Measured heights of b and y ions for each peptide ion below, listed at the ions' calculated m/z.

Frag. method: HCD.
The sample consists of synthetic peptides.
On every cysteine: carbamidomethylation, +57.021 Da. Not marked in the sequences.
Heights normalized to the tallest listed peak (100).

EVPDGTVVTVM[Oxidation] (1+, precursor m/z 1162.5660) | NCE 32
166.053 100 y1
229.118 15 b2
265.122 83 y2
366.169 34 y3
465.238 49 y4
498.219 8 b5
564.306 6 y5
599.267 82 b6
698.336 92 b7
797.404 31 b8
898.452 22 b9
934.455 34 y9
997.520 4 b10

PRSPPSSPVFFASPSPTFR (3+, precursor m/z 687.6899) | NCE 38
175.119 20 y1
254.161 15 b2
260.648 2 y4 2+
268.153 3 b5 2+
322.187 6 y2
341.193 13 b3
352.690 8 y6 2+
355.185 6 b7 2+
396.206 2 y7 2+
403.711 32 b8 2+
423.235 2 y3
438.246 2 b4
453.246 9 b9 2+
520.288 30 y4
526.780 10 b10 2+
600.314 3 b11 2+
607.320 21 y5
622.331 12 b6
679.349 3 b13 2+
704.373 100 y6
709.363 52 b7
791.405 77 y7
862.442 66 y8
905.484 65 b9
1009.510 39 y9
1052.552 25 b10
1156.579 21 y10

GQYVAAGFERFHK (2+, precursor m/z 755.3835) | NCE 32
147.113 20 y1
186.087 99 b2
349.151 77 b3
581.312 10 y10 2+
662.844 12 y11 2+
920.474 59 y7
991.511 72 y8
1062.548 100 y9
1079.527 13 b10
1161.616 31 y10
1226.595 11 b11
1324.680 26 y11